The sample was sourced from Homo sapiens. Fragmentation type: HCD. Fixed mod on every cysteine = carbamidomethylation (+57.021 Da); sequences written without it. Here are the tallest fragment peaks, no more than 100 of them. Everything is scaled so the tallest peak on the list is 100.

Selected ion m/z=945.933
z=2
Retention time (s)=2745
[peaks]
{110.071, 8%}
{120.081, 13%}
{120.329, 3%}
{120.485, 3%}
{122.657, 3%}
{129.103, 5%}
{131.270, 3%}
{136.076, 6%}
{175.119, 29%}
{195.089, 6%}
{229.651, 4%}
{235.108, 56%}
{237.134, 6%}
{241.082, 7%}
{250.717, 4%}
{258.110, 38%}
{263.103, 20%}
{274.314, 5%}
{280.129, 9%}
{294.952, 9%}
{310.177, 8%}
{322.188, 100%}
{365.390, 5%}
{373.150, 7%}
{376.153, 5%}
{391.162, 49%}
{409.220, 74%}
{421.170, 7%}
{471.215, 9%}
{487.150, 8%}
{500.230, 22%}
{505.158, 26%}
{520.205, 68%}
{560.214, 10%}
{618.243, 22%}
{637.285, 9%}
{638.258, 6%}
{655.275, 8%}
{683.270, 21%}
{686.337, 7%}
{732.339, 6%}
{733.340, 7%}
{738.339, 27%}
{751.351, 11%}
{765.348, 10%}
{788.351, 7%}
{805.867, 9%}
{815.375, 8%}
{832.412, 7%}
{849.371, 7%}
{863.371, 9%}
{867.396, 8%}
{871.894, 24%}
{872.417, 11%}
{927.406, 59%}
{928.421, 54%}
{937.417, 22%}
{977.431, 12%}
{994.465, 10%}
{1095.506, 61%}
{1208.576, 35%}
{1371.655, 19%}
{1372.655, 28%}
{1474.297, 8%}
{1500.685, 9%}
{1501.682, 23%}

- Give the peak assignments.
  - 500.230: y_4
- 637.285: y_5
- 738.339: y_6
- 994.465: y_8
- 1095.506: y_9
- 1208.576: y_10
- 1371.655: y_11
- 686.337: y_11++
- 1500.685: y_12
- 263.103: b_2
- 391.162: b_3
- 520.205: b_4
- 683.270: b_5
- 849.371: y_7-NH3
- 977.431: y_8-NH3
- 373.150: b_3-H2O
- 805.867: b_13-NH3++
- 235.108: a_2
- 655.275: a_5
- 937.417: precursor-NH3++
- 237.134: HV internal
- 258.110: QE internal
- 421.170: QEY internal
- 110.071: imm H
- 120.081: imm F
- 136.076: imm Y
- 1372.655: y_11 isotope

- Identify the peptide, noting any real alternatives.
  DFQEYLTQQTHHVNM, probability 99%

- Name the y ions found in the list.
  y4, y5, y6, y8, y9, y10, y11 and y12.

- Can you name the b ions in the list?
  b2, b3, b4 and b5.

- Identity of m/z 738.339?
  m/z 738.339: y_6, the last 6 residues (THHVNM), charge 1+.

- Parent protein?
  Zinc finger protein Pegasus (IKZF5, Q9H5V7), residues 14 to 28.